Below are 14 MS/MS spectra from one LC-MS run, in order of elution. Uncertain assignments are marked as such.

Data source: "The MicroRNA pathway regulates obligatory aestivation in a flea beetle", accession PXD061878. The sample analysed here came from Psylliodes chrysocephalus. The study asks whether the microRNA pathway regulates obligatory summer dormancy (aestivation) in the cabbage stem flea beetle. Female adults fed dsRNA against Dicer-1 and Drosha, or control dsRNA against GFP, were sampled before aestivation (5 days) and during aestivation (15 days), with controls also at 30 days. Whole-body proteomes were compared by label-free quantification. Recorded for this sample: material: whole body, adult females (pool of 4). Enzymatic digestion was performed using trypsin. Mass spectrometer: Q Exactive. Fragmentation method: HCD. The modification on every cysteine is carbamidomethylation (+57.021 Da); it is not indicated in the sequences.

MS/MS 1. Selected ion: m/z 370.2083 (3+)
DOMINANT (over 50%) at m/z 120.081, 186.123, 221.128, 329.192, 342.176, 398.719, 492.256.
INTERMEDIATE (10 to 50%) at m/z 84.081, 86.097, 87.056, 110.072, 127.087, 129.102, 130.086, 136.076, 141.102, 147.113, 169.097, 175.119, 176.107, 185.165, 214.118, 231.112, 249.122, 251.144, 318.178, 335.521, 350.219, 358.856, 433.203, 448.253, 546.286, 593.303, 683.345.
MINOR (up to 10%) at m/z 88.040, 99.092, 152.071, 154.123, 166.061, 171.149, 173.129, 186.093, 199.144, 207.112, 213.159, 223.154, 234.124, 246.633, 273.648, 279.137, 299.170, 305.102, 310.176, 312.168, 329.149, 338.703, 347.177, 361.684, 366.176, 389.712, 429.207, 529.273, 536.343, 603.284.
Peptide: NVVIHLDGNK (75%)
Labelled peaks:
84.081: immonium K-NH3
86.097: immonium L/I
87.056: a1
88.040: immonium D
110.072: immonium H
129.102: y1-H2O
130.086: y1-NH3
147.113: y1
186.123: a2
214.118: b2
273.648: y5²⁺
299.170: y8³⁺
318.178: y3
342.176: y6²⁺
350.219: int(VIH)
366.176: int(HLD)
389.712: y7-H2O²⁺
398.719: y7²⁺
433.203: y4
448.253: y8²⁺
546.286: y5
683.345: y6

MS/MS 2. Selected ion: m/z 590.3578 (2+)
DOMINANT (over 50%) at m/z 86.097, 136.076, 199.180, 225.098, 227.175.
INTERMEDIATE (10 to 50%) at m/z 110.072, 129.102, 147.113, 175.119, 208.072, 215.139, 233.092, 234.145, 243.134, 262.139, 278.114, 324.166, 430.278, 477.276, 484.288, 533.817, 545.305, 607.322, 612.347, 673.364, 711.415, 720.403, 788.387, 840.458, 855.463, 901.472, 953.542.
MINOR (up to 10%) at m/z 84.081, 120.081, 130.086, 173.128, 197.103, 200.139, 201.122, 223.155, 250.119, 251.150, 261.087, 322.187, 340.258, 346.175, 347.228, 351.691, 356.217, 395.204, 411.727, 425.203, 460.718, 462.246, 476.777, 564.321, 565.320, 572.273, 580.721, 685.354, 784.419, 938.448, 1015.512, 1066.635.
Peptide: LLLQ[+0.9840]VQHISK (99%)
Protein match: ADP/ATP translocase (PSYICH_LOCUS1589, A0A9P0G7R3) | Location: 35-44 | Order taken from the database: none
Labelled peaks:
84.081: immonium K-NH3
86.097: immonium L/I
110.072: immonium H
129.102: y1-H2O
130.086: y1-NH3
147.113: y1
173.128: int(IS-CO)
199.180: a2
201.122: int(IS)
215.139: int(LQ[+0.9840]-CO)
223.155: int(HI-CO)
227.175: b2
234.145: y2
243.134: int(LQ[+0.9840])
251.150: int(HI)
340.258: b3
347.228: y3
356.217: int(LLQ[+0.9840])
411.727: y7-H2O²⁺
477.276: y8²⁺
484.288: y4
533.817: y9²⁺
612.347: y5
711.415: y6
840.458: y7
953.542: y8
1066.635: y9

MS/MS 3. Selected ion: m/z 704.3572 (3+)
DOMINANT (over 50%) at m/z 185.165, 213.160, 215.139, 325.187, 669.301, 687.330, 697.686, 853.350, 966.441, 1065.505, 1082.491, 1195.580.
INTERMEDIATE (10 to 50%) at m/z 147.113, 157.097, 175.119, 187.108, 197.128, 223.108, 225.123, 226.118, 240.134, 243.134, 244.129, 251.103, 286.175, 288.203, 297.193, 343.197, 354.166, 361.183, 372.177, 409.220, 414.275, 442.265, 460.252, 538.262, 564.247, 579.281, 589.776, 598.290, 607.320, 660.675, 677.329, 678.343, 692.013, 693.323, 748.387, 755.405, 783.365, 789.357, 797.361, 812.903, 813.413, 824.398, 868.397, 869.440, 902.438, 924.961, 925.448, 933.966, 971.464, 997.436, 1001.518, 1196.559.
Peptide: ELELEKEKLEAQMEYAR via the M+2 peak (99%)
Protein match: Uncharacterized protein (PSYICH_LOCUS4319, A0A9P0GB91) | Location: 660-676 | Order taken from the database: K6-L9, Y15-A16
Labelled peaks:
175.119: y1
215.139: a2
225.123: b2-H2O
243.134: b2
354.166: b3-H2O
372.177: b3
409.220: y3
442.265: int(KLEA)
538.262: y4
660.675: y16³⁺
669.301: y5
697.686: prec-H2O³⁺
748.387: y12²⁺
797.361: y6
812.903: y13²⁺
868.397: y7
869.440: y14²⁺
924.961: y15-H2O²⁺
925.448: y15-NH3²⁺
933.966: y15²⁺
997.436: y8

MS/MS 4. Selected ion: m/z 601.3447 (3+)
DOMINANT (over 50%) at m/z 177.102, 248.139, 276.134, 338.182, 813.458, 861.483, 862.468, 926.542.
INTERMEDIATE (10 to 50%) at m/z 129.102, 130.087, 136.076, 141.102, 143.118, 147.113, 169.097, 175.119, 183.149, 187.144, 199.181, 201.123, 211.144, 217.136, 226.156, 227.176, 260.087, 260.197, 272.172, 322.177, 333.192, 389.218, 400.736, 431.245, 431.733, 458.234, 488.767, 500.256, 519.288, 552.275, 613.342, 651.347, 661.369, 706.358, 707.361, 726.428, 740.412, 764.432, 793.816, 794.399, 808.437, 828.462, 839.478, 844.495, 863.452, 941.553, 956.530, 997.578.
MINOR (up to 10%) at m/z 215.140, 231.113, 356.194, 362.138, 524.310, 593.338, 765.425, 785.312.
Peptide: PKPTVTGFLPLVVDYR (99%)
Protein match: polyribonucleotide nucleotidyltransferase (PSYICH_LOCUS13330, A0A9P0D3R5) | Location: 81-96 | Order taken from the database: P1-K2, T4-F8, V13-D14
Labelled peaks:
136.076: immonium Y
175.119: y1
226.156: b2
338.182: y2
431.245: y7²⁺
524.310: int(PLVVD)
552.275: y4
651.347: y5
740.412: y13²⁺
764.432: y6
828.462: b8
861.483: y7
941.553: b9

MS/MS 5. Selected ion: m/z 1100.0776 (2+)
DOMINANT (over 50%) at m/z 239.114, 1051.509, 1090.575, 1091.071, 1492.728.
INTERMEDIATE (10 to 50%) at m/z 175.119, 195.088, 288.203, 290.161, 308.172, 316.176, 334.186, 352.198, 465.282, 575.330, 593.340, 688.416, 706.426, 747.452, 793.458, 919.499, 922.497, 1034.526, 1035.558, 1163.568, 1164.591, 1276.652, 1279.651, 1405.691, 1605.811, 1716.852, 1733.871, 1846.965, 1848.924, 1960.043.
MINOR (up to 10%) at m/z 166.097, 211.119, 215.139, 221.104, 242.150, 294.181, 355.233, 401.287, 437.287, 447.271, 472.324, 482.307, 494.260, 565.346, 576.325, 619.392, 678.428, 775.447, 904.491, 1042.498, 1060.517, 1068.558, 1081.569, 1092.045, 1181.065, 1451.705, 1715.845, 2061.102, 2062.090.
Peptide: HTILQLSELEDGDQFAIIR via the M+1 peak (99%)
Protein match: Vitellogenin (PSYICH_LOCUS4159, A0A9P0GA57) | Location: 730-748 | Order taken from the database: G12-D13
Labelled peaks:
175.119: y1
211.119: a2
215.139: int(TI)
221.104: b2-H2O
239.114: b2
242.150: int(LQ)
288.203: y2
334.186: b3-H2O
352.198: b3
355.233: int(ILQ)
401.287: y3
437.287: a4
447.271: b4-H2O
465.282: b4
472.324: y4
565.346: a5
575.330: b5-H2O
593.340: b5
619.392: y5
678.428: a6
688.416: b6-H2O
706.426: b6
747.452: y6
775.447: b7-H2O
793.458: b7
904.491: b8-H2O
919.499: y8
922.497: b8
1034.526: y9
1090.575: prec-H2O²⁺
1091.071: prec-NH3²⁺
1163.568: y10
1276.652: y11
1279.651: b11
1405.691: y12
1451.705: b13
1492.728: y13
1605.811: y14
1715.845: y15-H2O
1716.852: y15-NH3
1733.871: y15
1846.965: y16
1960.043: y17
2061.102: y18
2062.090: y18+i

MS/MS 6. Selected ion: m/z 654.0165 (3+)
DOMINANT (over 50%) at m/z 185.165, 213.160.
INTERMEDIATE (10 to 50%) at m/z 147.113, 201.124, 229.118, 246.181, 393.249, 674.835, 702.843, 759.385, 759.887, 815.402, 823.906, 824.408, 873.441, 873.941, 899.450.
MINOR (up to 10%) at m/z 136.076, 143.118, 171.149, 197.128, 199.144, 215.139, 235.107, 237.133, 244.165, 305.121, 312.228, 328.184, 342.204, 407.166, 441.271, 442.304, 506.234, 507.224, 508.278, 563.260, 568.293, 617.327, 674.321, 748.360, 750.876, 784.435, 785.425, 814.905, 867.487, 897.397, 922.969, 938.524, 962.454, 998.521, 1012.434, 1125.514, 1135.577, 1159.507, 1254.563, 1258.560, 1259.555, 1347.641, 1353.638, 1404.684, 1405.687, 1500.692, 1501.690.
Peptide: LVVEIGPDHVDYLDFVK via the M+2 peak (99%)
Protein match: Acylglycerol kinase, mitochondrial (PSYICH_LOCUS854, A0A9P0G3J8) | Location: 342-358 | Order taken from the database: G6-D8, D11-L13
Labelled peaks:
136.076: immonium Y
147.113: y1
171.149: int(VV-CO)
185.165: a2
197.128: y3²⁺
199.144: int(VV)
201.124: int(VE-CO)
213.160: b2
229.118: int(VE)
237.133: int(HV)
246.181: y2
312.228: b3
328.184: int(VVE)
342.204: int(VEI)
393.249: y3
407.166: int(GPDH)
441.271: b4
508.278: y4
568.293: y9²⁺
702.843: y12²⁺
750.876: y13-NH3²⁺
759.385: y13²⁺
759.887: y13²⁺+i
814.905: y14-H2O²⁺
815.402: y14-H2O²⁺+i
823.906: y14²⁺
824.408: y14²⁺+i
873.441: y15²⁺
873.941: y15²⁺+i
899.450: y7
922.969: y16²⁺
998.521: y8
1135.577: y9
1404.684: y12
1405.687: y12+i

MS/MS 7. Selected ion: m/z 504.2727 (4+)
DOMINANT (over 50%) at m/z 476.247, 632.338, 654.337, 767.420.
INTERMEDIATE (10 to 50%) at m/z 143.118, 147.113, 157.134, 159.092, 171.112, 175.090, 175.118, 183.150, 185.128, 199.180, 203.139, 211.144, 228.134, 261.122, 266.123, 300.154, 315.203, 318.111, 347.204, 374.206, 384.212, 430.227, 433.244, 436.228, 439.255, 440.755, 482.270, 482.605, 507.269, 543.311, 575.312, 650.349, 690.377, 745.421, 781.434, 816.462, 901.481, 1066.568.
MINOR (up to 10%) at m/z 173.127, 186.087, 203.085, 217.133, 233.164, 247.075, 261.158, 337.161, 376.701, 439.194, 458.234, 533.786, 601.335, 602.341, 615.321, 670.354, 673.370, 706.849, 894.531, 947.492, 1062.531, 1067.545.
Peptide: HQAVAFLLADMAIGVETAR via the M+1 peak (99%)
Protein match: Medium-chain specific acyl-CoA dehydrogenase, mitochondrial (PSYICH_LOCUS7886, A0A9P0G9H5) | Location: 314-332 | Order taken from the database: H1-Q2, T17-A18
Labelled peaks:
143.118: int(AV-CO)
157.134: int(LA-CO)
171.112: int(AV)
175.090: int(MA-CO)
175.118: y1
185.128: int(LA)
203.085: int(MA)
233.164: int(FL-CO)
247.075: int(DM)
261.158: int(FL)
266.123: b2
300.154: int(LAD)
318.111: int(ADM)
337.161: b3
347.204: y3
384.212: b7²⁺
436.228: b4
440.755: b8²⁺
458.234: y4-H2O
476.247: y4
507.269: b5
533.786: b10²⁺
575.312: y5
615.321: y6-NH3
632.338: y6
654.337: b6
745.421: y7
767.420: b7
816.462: y8
947.492: y9
1062.531: y10
1066.568: b10

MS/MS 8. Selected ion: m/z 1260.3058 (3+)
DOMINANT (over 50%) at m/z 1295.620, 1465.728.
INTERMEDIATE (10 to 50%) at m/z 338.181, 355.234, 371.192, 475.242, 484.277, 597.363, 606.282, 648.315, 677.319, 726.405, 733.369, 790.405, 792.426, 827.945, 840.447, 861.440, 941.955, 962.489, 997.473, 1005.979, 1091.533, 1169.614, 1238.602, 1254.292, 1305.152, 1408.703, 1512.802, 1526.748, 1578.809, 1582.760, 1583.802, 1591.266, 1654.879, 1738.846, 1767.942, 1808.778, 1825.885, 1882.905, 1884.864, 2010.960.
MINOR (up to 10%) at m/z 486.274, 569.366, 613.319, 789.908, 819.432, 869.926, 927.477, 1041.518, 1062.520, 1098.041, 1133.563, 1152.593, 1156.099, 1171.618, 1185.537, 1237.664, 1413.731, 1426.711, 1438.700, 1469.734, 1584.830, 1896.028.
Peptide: ILQEIENSNKPFVAAIQGSCLGLGFETALAMHYR via the M+1 peak (99%)
Protein match: Trifunctional enzyme subunit alpha, mitochondrial (PSYICH_LOCUS4018, A0A9P0CMP8) | Location: 121-154 | Order taken from the database: I1-Q3, P11-F12, Y33-R34
Labelled peaks:
338.181: y2
355.234: b3
371.192: int(LQE)
475.242: y3
484.277: b4
486.274: int(PFVAA)
569.366: a5
597.363: b5
606.282: y4
648.315: y11²⁺
677.319: y5
726.405: b6
733.369: y13²⁺
789.908: y14²⁺
790.405: y6
792.426: b14²⁺
819.432: b15-NH3²⁺
827.945: b15²⁺
840.447: b7
861.440: y7
869.926: y15²⁺
927.477: b8
941.955: y17²⁺
962.489: y8
997.473: y18-NH3²⁺
1005.979: y18²⁺
1041.518: b9
1062.520: y19²⁺
1091.533: y9
1098.041: y20²⁺
1133.563: y21²⁺
1152.593: b10-NH3
1169.614: b10
1238.602: y10
1254.292: prec-NH3³⁺
1295.620: y11
1305.152: y24²⁺
1408.703: y12
1413.731: b12
1465.728: y13
1469.734: y27²⁺
1512.802: b13
1526.748: y28²⁺
1578.809: y14
1582.760: y29-NH3²⁺
1591.266: y29²⁺
1654.879: b15
1738.846: y15
1825.885: y16
1882.905: y17
1896.028: b17
2010.960: y18

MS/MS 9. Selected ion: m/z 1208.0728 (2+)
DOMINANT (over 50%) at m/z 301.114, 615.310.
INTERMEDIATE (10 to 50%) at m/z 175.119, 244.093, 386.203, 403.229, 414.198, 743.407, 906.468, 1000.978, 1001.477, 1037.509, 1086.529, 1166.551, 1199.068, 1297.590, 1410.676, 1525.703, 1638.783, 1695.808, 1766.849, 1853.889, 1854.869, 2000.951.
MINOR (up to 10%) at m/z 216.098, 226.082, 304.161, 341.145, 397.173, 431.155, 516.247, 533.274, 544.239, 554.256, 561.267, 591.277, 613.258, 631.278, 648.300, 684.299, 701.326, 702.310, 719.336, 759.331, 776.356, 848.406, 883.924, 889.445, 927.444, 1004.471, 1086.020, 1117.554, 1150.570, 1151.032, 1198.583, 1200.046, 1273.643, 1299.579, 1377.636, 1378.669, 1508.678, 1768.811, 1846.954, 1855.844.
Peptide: NEGIFSAGLDIMEMYKPDVER via the M+1 peak (99%)
Protein match: Enoyl-CoA delta isomerase 1, mitochondrial (PSYICH_LOCUS3937, A0A9P0CJ71) | Location: 78-98 | Order taken from the database: N1-E2, P17-D18
Labelled peaks:
175.119: y1
216.098: a2
226.082: b2-H2O
244.093: b2
301.114: b3
304.161: y2
386.203: y3-NH3
397.173: b4-NH3
403.229: y3
414.198: b4
533.274: a5
544.239: b5-NH3
561.267: b5
615.310: y5
631.278: b6-NH3
648.300: b6
701.326: b7-H2O
702.310: b7-NH3
719.336: b7
743.407: y6
759.331: b8-NH3
776.356: b8
848.406: y14²⁺
883.924: y15²⁺
889.445: b9
906.468: y7
927.444: y16²⁺
1000.978: y17²⁺
1001.477: y17²⁺+i
1004.471: b10
1037.509: y8
1086.020: y19²⁺
1086.529: y19²⁺+i
1117.554: b11
1166.551: y9
1199.068: prec-NH3²⁺
1297.590: y10
1377.636: b13
1410.676: y11
1508.678: b14
1525.703: y12
1638.783: y13
1695.808: y14
1766.849: y15
1853.889: y16
2000.951: y17

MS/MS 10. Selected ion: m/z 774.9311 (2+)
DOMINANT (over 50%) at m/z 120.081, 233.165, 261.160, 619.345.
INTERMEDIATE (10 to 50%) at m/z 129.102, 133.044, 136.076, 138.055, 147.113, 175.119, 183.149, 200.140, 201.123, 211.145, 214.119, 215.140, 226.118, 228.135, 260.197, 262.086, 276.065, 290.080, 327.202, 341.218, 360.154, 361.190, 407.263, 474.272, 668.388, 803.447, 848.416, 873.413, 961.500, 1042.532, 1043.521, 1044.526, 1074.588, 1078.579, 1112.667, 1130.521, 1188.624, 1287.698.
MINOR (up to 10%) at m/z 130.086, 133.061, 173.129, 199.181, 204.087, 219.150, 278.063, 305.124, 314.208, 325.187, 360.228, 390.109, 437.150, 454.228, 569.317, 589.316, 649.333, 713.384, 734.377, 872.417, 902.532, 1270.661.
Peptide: IFVNLLNDPDFLK via the M+1 peak (99%)
Protein match: SUN domain-containing protein (PSYICH_LOCUS7895, A0A9P0CPR2) | Location: 437-449 | Order taken from the database: I1-F2, P9-D10
Labelled peaks:
120.081: immonium F
129.102: y1-H2O
130.086: y1-NH3
147.113: y1
200.140: int(NL-CO)
214.119: int(VN)
228.135: int(NL)
233.165: a2
260.197: y2
261.160: b2
327.202: int(VNL)
341.218: int(NLL)
360.154: int(PDF)
360.228: b3
361.190: int(FVN)
407.263: y3
474.272: b4
619.345: y5
734.377: y6
848.416: y7
961.500: y8
1074.588: y9
1188.624: y10
1270.661: b11-H2O
1287.698: y11

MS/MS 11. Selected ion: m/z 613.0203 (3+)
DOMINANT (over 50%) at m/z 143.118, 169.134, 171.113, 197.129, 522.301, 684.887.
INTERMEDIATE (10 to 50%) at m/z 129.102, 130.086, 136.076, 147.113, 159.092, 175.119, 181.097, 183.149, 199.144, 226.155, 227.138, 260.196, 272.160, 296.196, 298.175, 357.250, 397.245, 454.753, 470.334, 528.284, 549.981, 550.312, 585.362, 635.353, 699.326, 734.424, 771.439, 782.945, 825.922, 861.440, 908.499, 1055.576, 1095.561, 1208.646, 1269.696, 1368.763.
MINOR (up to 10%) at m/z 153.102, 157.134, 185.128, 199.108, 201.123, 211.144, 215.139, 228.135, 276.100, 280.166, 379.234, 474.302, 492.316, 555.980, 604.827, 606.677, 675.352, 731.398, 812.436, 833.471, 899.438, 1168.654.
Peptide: GLTPVVTLFHWDLPLK via the M+1 peak (99%)
Protein match: Beta-glucosidase (PSYICH_LOCUS6593, A0A9P0GAV0) | Location: 137-152 | Order taken from the database: G1-L2
Labelled peaks:
129.102: y1-H2O
130.086: y1-NH3
143.118: a2
147.113: y1
153.102: b2-H2O
159.092: immonium W
169.134: int(PV-CO)
171.113: b2
181.097: int(TP-H2O)
183.149: int(LP-CO)
197.129: int(PV)
199.108: int(TP)
199.144: int(VV)
201.123: int(VT)
211.144: int(LP)
215.139: int(LT)
260.196: y2
272.160: b3
280.166: int(TPV-H2O)
296.196: int(PVV)
298.175: int(TPV)
357.250: y3
397.245: int(TPVV)
454.753: y7²⁺
470.334: y4
522.301: y13³⁺
528.284: y8²⁺
555.980: y14³⁺
585.362: y5
606.677: prec-H2O³⁺
635.353: y10²⁺
684.887: y11²⁺
731.398: b13-H2O²⁺
734.424: y12²⁺
771.439: y6
782.945: y13²⁺
833.471: y14²⁺
908.499: y7
1055.576: y8
1168.654: y9
1269.696: y10
1368.763: y11

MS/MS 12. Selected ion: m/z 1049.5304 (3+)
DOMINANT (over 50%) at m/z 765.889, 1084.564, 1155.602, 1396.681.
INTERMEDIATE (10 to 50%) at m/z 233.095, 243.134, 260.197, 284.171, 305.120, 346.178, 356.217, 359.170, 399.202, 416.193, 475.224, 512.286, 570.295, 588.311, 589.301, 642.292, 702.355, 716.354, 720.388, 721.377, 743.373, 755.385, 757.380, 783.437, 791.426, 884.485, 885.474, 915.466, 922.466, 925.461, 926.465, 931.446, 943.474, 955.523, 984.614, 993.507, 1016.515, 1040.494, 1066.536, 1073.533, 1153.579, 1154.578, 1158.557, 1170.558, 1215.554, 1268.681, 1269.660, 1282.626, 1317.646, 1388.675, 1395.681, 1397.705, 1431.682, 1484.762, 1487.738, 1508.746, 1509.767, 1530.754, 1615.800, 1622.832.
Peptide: KPGQNYNITGPFNVMSEIAEATSAILDHK via the M+1 peak (99%)
Protein match: PAT complex subunit CCDC47 (PSYICH_LOCUS7233, A0A9P0CTK5) | Location: 271-299 | Order taken from the database: K1-I8, P11-F12, S16-E17, S23-I25, H28-K29
Labelled peaks:
243.134: int(EI)
284.171: y2
359.170: int(PFN)
399.202: y3
416.193: int(GPFN)
512.286: y4
716.354: b13²⁺
757.380: b14-NH3²⁺
765.889: b14²⁺
783.437: y7
884.485: y8
915.466: b8
955.523: y9
1016.515: b9
1073.533: b10
1084.564: y10
1153.579: b11-NH3
1154.578: b11-NH3+i
1155.602: y11
1268.681: y12
1317.646: b12
1431.682: b13
1484.762: y14
1530.754: b14
1615.800: y15

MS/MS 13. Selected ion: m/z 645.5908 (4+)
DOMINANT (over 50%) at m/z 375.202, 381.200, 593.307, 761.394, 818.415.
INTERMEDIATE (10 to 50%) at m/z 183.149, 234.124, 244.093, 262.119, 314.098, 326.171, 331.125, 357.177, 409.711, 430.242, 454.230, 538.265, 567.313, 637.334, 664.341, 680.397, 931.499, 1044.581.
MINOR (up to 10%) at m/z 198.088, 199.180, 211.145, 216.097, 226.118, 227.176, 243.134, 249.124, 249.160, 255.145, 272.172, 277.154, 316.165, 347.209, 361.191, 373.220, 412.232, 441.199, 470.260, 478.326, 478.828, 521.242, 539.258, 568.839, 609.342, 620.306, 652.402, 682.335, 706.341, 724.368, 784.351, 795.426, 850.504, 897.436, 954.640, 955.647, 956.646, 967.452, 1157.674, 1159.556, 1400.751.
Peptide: NFLYVSQDPIDQLLLGPAYGTPR via the M+2 peak (99%)
Protein match: acetyl-CoA C-acyltransferase (PSYICH_LOCUS14316, A0A9P0DD85) | Location: 335-357 | Order taken from the database: N1-F2, Q7-D8, P9-I10, D11-Q12, P22-R23
Labelled peaks:
183.149: int(PI-CO)
198.088: int(SQ-H2O)
199.180: int(LL-CO)
211.145: int(PI)
216.097: int(SQ)
226.118: int(GPA)
227.176: int(LL)
234.124: a2
244.093: int(QD)
249.160: int(LY-CO)
255.145: y2-NH3
262.119: b2
272.172: y2
277.154: int(LY)
326.171: int(DPI)
331.125: int(SQD)
347.209: a3
357.177: int(IDQ)
373.220: y3
375.202: b3
381.200: y7²⁺
409.711: y8²⁺
412.232: y4-H2O
430.242: y4
441.199: int(DPID)
454.230: int(QDPI)
470.260: int(IDQL)
521.242: b4-NH3
538.265: b4
567.313: int(PIDQL)
593.307: y5
609.342: a5
620.306: b5-NH3
637.334: b5
664.341: y6
680.397: int(PIDQLL)
724.368: b6
761.394: y7
818.415: y8
931.499: y9
967.452: b8
1044.581: y10
1157.674: y11
1400.751: y13

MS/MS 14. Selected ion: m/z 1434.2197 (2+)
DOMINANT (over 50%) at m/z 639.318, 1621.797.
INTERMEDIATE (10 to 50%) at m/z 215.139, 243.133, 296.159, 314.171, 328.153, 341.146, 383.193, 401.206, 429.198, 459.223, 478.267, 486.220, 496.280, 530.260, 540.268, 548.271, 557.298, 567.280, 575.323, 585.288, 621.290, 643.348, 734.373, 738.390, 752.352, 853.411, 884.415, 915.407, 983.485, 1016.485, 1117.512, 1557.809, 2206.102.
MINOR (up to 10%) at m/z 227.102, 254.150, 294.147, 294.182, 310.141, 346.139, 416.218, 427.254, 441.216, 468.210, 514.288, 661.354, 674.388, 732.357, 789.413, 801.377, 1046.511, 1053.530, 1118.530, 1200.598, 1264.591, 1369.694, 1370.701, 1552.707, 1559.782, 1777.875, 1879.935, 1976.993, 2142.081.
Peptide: EIALSFPTETGVPFLFTYDVPTFM[+15.9949]K via the M+1 peak (99%)
Protein match: Vitellogenin (PSYICH_LOCUS4678, A0A9P0GB72) | Location: 928-952 | Order taken from the database: E1-I2, P7-T10, G11-V12, P13-L15, P21-T22, M24-K25
Labelled peaks:
215.139: a2
243.133: b2
254.150: int(GVP)
294.147: y2
296.159: b3-H2O
314.171: b3
427.254: b4
429.198: int(PTET)
441.216: y3
478.267: y4-CH4SO
486.220: int(PTETG)
496.280: b5-H2O
514.288: b5
585.288: int(PTETGV)
639.318: y5
643.348: b6-H2O
661.354: b6
674.388: y6-CH4SO
738.390: y6
789.413: y7-CH4SO
853.411: y7
1016.485: y8
1046.511: y18-NH3²⁺
1053.530: y9-CH4SO
1117.512: y9
1200.598: y10-CH4SO
1264.591: y10
1621.797: y13
1777.875: y15
2142.081: y19-CH4SO
2206.102: y19